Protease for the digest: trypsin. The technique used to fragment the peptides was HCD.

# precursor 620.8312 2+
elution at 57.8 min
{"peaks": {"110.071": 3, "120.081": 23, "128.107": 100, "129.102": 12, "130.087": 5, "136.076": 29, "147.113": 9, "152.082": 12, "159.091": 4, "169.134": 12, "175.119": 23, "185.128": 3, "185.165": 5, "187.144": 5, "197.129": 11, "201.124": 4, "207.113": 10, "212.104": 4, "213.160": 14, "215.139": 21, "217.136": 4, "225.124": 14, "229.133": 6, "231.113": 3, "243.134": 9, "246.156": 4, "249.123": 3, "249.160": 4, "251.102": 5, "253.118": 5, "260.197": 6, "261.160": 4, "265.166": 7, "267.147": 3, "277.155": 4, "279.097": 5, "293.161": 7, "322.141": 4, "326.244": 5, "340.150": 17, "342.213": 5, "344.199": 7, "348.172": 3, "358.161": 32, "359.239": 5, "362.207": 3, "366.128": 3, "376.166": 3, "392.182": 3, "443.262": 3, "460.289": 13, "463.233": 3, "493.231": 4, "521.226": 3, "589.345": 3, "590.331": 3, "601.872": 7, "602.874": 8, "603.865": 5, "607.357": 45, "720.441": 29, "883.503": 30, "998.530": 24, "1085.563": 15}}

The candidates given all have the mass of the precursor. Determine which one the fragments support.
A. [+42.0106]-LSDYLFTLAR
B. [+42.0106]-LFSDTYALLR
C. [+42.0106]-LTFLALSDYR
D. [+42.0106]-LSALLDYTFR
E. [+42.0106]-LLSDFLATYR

It is A, [+42.0106]-LSDYLFTLAR.

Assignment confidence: 99%
Ion assignments: 175.12 is y1, 246.16 is y2, 359.24 is y3, 460.29 is y4, 607.36 is y5, 720.44 is y6, 883.50 is y7, 998.53 is y8, 1085.56 is y9, 243.13 is b2, 358.16 is b3, 521.23 is b4, 342.21 is y3-NH3, 443.26 is y4-NH3, 589.35 is y5-H2O, 590.33 is y5-NH3, 225.12 is b2-H2O, 340.15 is b3-H2O, 128.11 is a1, 215.14 is a2, 493.23 is a4, 185.13 is int. LA, 231.11 is int. FT-H2O, 249.12 is int. FT, 249.16 is int. YL-CO, 251.10 is int. DY-CO, 261.16 is int. LF, 277.16 is int. YL, 279.10 is int. DY, 344.20 is int. LFT-H2O, 362.21 is int. LFT, 366.13 is int. SDY, 392.18 is int. DYL, 120.08 is Imm-F, 136.08 is Imm-Y